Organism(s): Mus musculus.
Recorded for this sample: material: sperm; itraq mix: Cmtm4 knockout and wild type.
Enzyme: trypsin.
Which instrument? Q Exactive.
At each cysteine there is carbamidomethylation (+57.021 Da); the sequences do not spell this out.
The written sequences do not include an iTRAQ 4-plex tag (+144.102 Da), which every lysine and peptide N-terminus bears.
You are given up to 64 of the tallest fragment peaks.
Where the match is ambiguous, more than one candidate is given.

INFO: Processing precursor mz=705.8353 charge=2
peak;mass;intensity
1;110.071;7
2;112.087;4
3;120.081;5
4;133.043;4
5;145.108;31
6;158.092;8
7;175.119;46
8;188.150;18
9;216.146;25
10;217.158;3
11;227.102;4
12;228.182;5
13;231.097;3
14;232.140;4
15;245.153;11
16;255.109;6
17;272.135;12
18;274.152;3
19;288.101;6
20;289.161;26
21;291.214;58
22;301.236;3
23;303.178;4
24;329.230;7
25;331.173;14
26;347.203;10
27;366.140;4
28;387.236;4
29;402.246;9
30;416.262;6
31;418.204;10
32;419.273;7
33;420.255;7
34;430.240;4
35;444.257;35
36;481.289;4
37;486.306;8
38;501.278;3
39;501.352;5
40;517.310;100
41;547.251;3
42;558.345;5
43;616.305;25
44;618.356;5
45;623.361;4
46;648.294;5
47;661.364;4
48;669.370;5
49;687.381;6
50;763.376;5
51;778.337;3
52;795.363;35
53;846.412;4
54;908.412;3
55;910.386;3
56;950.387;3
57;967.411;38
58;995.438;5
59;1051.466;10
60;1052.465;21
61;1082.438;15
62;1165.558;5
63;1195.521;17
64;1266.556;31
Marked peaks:
112.087 → Imm-R-NH3
120.081 → Imm-F
145.108 → tag ion
158.092 → y1-NH3
175.119 → y1
188.150 → a1
216.146 → b1
231.097 → int. TE
272.135 → y2-NH3
289.161 → y2
301.236 → a2
329.230 → b2
416.262 → a3
418.204 → y3
444.257 → b3
501.278 → b4
547.251 → y4
616.305 → b5
648.294 → y5
763.376 → b6
778.337 → y6-NH3
795.363 → y6
846.412 → b7-H2O
910.386 → y7
950.387 → y8-NH3
967.411 → y8
1082.438 → y9
1195.521 → y10
Top hit: ALDGDFTEENR (99%)
Modifications: only the fixed ones
Chemical formula: C56[13C]3H91N16[15N]O23
Mass error: +1.1 ppm
Backbone bonds with an ion: 10 of 10
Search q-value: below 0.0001
Residues the ladder does not order: none